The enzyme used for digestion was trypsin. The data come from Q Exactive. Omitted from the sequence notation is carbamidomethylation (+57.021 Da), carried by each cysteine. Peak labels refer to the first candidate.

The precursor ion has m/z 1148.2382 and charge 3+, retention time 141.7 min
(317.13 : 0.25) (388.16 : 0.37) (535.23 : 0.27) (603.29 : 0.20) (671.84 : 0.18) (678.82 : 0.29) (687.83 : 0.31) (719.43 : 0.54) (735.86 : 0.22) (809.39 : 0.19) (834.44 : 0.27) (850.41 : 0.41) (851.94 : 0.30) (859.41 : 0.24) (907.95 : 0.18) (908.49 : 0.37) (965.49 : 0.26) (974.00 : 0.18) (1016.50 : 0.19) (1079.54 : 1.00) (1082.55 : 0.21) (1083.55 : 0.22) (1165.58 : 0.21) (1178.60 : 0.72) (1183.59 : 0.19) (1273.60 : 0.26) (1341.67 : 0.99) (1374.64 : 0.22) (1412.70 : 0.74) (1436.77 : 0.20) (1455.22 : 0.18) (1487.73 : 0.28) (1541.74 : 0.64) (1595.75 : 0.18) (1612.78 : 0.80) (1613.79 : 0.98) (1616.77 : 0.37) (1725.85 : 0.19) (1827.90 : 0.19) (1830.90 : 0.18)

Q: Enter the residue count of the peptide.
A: The peptide has 31 residues.

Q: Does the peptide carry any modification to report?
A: No, none.

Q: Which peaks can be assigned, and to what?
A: 719.43: y6; 834.44: y7 +D; 965.49: y8 +M; 1079.54: y9 +N; 1178.60: y10 +V; 1341.67: y11 +Y; 1412.70: y12 +A; 1541.74: y13 +E; 1612.78: y14 +A; 1725.85: y15 +I; 317.13: b3 +GMQ; 388.16: b4 +A; 535.23: b5 +F; 1016.50: b9; 1273.60: b12 +GAE; 1374.64: b13 +T; 687.83: b13++; 1487.73: b14 +I; 1616.77: b15 +E; 859.41: b16++ +T; 1830.90: b17 +I; 1595.75: y14-NH3; 678.82: b13-H2O++; 735.86: b14-NH3++; 850.41: b16-H2O++; 1613.79: y14 13C

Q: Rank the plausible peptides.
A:
1. GMQAFPLRDGAETIETIAEAYVNMDLATMRK (confidence 90%)